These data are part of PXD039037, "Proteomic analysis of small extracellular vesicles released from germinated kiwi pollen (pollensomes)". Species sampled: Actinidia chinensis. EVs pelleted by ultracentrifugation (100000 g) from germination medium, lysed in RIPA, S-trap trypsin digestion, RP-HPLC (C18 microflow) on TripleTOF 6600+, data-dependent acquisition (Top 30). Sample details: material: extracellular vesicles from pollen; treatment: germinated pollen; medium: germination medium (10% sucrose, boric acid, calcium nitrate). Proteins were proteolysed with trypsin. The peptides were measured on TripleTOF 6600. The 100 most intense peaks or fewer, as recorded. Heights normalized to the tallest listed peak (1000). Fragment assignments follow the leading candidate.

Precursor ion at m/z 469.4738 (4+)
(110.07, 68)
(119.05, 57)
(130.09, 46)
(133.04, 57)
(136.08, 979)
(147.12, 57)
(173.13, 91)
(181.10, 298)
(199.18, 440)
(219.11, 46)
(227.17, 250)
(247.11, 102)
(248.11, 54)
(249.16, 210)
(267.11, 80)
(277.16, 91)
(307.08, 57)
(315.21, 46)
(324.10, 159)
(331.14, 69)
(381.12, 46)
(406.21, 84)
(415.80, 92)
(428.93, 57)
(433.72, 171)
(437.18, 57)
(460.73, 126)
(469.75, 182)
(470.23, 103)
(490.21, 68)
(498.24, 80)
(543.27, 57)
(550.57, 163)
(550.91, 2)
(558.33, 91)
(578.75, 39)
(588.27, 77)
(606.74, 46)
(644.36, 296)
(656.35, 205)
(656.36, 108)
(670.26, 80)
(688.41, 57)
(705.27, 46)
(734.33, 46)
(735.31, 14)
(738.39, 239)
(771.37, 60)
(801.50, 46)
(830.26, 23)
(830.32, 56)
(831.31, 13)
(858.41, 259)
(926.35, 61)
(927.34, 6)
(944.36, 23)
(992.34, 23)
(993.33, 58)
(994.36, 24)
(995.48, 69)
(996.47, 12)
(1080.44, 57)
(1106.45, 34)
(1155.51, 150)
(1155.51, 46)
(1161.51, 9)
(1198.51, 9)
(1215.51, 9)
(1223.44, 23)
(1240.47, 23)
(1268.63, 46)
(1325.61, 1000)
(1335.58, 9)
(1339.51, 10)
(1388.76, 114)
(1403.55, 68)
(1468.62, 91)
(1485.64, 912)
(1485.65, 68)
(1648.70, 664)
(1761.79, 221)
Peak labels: 110.07 Imm-H | 130.09 y1-NH3 | 133.04 Imm-C(cam) | 136.08 Imm-Y | 199.18 a2 | 227.17 b2 | 324.10 int YC(+57.02) | 331.14 int C(+57.02)GI | 406.21 y3 | 437.18 int LYC(+57.02) | 498.24 y8++ | 543.27 y4 | 656.36 y5 | 734.33 y12-H2O++ | 771.37 y6 | 858.41 y7 | 995.48 y8 | 1155.51 y9 | 1325.61 y11 | 1468.62 y12-NH3 | 1485.64 y12 | 1648.70 y13 | 1761.79 y14
Best hit: ILYC(+57.02)GIC(+57.02)HSDLHC(+57.02)VK (0.99)
Modified residues: carbamidomethylation on C4, carbamidomethylation on C7 and carbamidomethylation on C13 | Elemental formula: C80H127N23O23S3 | Calculated monoisotopic mass: 1873.8637 Da | Intensity explained: 58% | Backbone bonds with an ion: 11 of 14 | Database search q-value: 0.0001 | Protein match: Mannitol dehydrogenase (CEY00_Acc07936, A0A2R6RE09) | Location: 44-58 | Neutral mass: 1873.866 Da | Order not shown by the fragments: G5-I6, C13-K15